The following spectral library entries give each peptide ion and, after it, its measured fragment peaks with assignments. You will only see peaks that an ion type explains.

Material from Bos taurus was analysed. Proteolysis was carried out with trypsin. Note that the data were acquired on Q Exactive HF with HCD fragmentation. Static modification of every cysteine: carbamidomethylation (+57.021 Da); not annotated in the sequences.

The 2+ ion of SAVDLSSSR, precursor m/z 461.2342
(131.081;260) (a2+)
(158.092;109) (y1-NH3+)
(159.077;464) (b2+)
(175.119;921) (y1+)
(258.145;93) (b3+)
(349.182;100) (y3+)
(436.214;458) (y4+)
(549.297;561) (y5+)
(664.324;999) (y6+)
(763.392;456) (y7+)
P(correct): 99%

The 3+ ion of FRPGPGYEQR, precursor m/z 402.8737
(120.081;380) (immonium F)
(136.076;450) (immonium Y)
(155.082;98) (PG internal)
(158.093;121) (y1-NH3+)
(175.119;999) (y1+)
(286.150;155) (y2-NH3+)
(287.149;281) (b2-NH3+)
(303.177;297) (y2+)
(414.208;121) (y3-H2O+)
(432.220;280) (y3+)
(458.250;520) (b4+)
(530.267;118) (y9++)
(584.329;106) (a6+)
(595.281;159) (y4+)
(612.322;293) (b6+)
(652.302;386) (y5+)
P(correct): 99%